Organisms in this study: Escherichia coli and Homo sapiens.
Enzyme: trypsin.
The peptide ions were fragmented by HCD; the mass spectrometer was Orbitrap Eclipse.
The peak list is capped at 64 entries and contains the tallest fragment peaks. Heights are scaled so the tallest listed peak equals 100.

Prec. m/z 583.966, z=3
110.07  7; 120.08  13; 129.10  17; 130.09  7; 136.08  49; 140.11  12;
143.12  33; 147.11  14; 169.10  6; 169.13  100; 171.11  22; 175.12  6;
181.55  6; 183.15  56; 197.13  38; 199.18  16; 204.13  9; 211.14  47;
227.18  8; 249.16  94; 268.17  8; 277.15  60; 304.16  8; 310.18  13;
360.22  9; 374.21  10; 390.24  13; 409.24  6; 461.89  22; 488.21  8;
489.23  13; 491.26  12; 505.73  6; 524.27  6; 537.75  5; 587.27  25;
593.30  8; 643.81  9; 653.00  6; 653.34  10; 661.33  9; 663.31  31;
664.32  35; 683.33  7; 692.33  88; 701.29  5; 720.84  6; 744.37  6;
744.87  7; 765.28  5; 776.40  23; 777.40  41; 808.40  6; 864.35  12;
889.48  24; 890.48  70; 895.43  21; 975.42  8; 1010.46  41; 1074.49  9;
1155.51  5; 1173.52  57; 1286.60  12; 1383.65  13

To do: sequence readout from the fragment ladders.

For precursor m/z 583.966 and charge 3+: neutral mass 1748.876 Da.

In the y series, reading runs from the C-terminus and begins at water plus a proton (19.018):
y1 147.11: +128.09 = K
y2 310.18: +163.07 = Y
y3 409.24: +99.06 = V
y4 524.27: +115.03 = D
y5 661.33: +137.06 = H
y6 808.40: +147.07 = F
y7 895.43: +87.03 = S
y8 1010.46: +115.03 = tentatively D
y9 1173.52: +163.06 = Y
y10 1286.60: +113.08 = L/I
y11 1383.65: +97.05 = P
From the final y ion to the full peptide (MH+): 366.23 = residues not identified by this step

b series from the N-terminal end, starting value H+ (1.007):
b2 171.11: +170.10 = a gap that may be A + V, or G + L/I (this step gives no order)
b3 268.17: +97.06 = P

Across the two ladders, b 268.17 to the complement of y 1383.65: 99.07 = V

Partial sequence: [gap 170.10]PVPLY[gap 115.03]SFHDVYK. L is written for L/I.

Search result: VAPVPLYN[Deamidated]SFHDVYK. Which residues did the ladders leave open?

VA weighs 170.106, for the gap of 170.10.
N[Deamidated] weighs 115.027, for the gap of 115.03.
Its calculated mass is 1748.877 Da, and the precursor gives 1748.876.

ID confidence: 0.99
Identified fragments: 147.11 = y1, 310.18 = y2, 409.24 = y3, 524.27 = y4, 661.33 = y5, 808.40 = y6, 895.43 = y7, 1010.46 = y8, 505.73 = y8^2+, 1173.52 = y9, 587.27 = y9^2+, 1286.60 = y10, 643.81 = y10^2+, 1383.65 = y11, 692.33 = y11^2+, 171.11 = b2, 268.17 = b3, 129.10 = y1-H2O, 130.09 = y1-NH3, 1155.51 = y9-H2O, 683.33 = y11-H2O^2+, 143.12 = a2, 374.21 = internal PLY, 489.23 = internal PLYN[Deamidated], 110.07 = immonium H, 120.08 = immonium F, 136.08 = immonium Y